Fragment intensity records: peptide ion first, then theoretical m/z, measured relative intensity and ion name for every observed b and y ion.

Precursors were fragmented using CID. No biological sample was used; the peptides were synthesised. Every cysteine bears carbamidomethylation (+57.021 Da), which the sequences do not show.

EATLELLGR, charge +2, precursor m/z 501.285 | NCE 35
175.119 3 y1
201.087 3 b2
232.140 100 y2
294.179 1 y5^2
302.135 4 b3
345.224 79 y3
350.721 2 y6^2
401.245 14 y7^2
415.219 5 b4
436.764 1 y8^2
458.309 100 y4
544.261 7 b5
587.351 71 y5
657.345 7 b6
700.435 16 y6
770.429 15 b7
801.483 17 y7
827.451 2 b8
872.520 1 y8

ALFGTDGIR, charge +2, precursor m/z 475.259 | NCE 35
175.119 2 y1
185.128 26 b2
281.153 1 y5^2
288.203 3 y2
332.197 14 b3
345.224 6 y3
383.198 94 y7^2
389.218 5 b4
439.740 5 y8^2
460.251 8 y4
490.266 3 b5
561.299 11 y5
605.293 3 b6
618.321 47 y6
662.314 1 b7
765.389 100 y7
775.398 3 b8
878.473 1 y8

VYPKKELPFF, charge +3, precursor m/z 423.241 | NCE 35
166.086 6 y1
244.647 1 b4^2
263.139 12 b2
313.155 1 y2
360.192 1 b3
373.216 1 b6^2
390.718 1 y6^2
410.207 1 y3
429.758 1 b7^2
454.766 1 y7^2
503.292 100 y8^2
523.292 1 y4
551.818 6 b9^2
584.824 5 y9^2
616.382 1 b5
652.334 1 y5
745.424 1 b6
780.429 1 y6
858.508 1 b7
908.524 1 y7
1005.577 1 y8

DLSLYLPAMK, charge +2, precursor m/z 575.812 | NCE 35
229.118 19 b2
278.153 3 y2
280.167 2 y5^2
316.150 19 b3
349.190 1 y3
418.241 3 y7^2
429.234 19 b4
446.243 56 y4
461.757 29 y8^2
518.299 9 y9^2
559.327 81 y5
592.298 26 b5
705.382 40 b6
722.391 100 y6
802.435 4 b7
835.475 29 y7
873.472 6 b8
922.507 76 y8
1004.512 10 b9
1035.591 1 y9

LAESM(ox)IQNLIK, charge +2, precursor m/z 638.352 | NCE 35
185.128 7 b2
260.197 26 y2
308.195 1 y5^2
314.171 16 b3
373.281 18 y3
401.203 17 b4
438.255 3 y7^2
481.771 6 y8^2
487.324 79 y4
548.238 24 b5
581.810 33 y10^2
615.382 97 y5
661.323 25 b6
728.466 68 y6
789.381 35 b7
875.502 33 y7
903.424 15 b8
962.534 100 y8
1016.508 41 b9
1091.577 44 y9
1129.592 64 b10
1162.614 5 y10

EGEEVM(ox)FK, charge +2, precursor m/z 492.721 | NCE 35
147.113 3 y1
187.071 1 b2
294.181 25 y2
316.114 1 b3
335.167 1 y5^2
399.689 3 y6^2
428.199 5 y7^2
441.217 100 y3
445.157 1 b4
540.285 37 y4
544.225 1 b5
669.328 16 y5
691.260 1 b6
798.370 2 y6
838.329 1 b7
855.392 1 y7

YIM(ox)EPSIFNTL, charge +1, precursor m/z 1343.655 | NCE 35
424.190 5 b3
494.261 2 y4
553.233 10 b4
607.345 2 y5
650.285 3 b5
694.377 1 y6
737.317 13 b6
791.430 100 y7
850.401 67 b7
920.472 19 y8
997.470 65 b8
1067.508 31 y9
1111.513 42 b9
1180.592 2 y10
1212.561 64 b10

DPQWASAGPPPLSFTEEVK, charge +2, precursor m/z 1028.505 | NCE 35
341.146 3 b3
375.224 2 y3
504.266 3 y4
525.279 1 y9^2
527.225 10 b4
598.262 31 b5
605.314 5 y5
622.332 3 y11^2
685.294 10 b6
686.361 5 y13^2
752.383 7 y6
756.331 29 b7
765.396 1 y15^2
813.353 62 b8
839.415 9 y7
910.405 4 b9
952.499 1 y8
1007.458 6 b10
1049.551 2 y9
1104.511 1 b11
1146.604 8 y10
1217.595 5 b12
1243.657 100 y11
1300.678 83 y12
1304.627 4 b13
1371.715 17 y13
1451.695 4 b14
1458.747 37 y14
1529.785 17 y15
1552.743 2 b15
1681.786 2 b16
1715.864 3 y16
1810.828 3 b17
1843.922 1 y17
1909.897 3 b18

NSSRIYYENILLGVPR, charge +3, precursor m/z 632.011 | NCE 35
186.124 1 y3^2
202.082 1 b2
214.634 1 y4^2
223.111 1 b4^2
271.176 1 y5^2
272.172 15 y2
289.114 1 b3
327.719 2 y6^2
361.185 1 b6^2
371.240 15 y3
384.261 1 y7^2
428.262 100 y4
441.282 1 y8^2
442.717 1 b7^2
445.215 1 b4
507.238 2 b8^2
541.346 39 y5
558.299 2 b5
564.259 14 b9^2
587.335 2 y10^2
620.801 36 b10^2
654.430 39 y6
668.867 16 y11^2
677.344 49 b11^2
721.363 3 b6
725.409 28 y12^2
733.886 74 b12^2
762.396 22 b13^2
767.514 3 y7
803.459 6 y13^2
811.930 24 b14^2
846.975 3 y14^2
860.457 2 b15^2
881.557 2 y8
884.426 1 b7
890.491 1 y15^2
1010.599 1 y9
1013.469 2 b8
1127.512 3 b9
1173.663 1 y10
1240.596 3 b10
1336.726 1 y11
1353.680 1 b11
1523.785 1 b13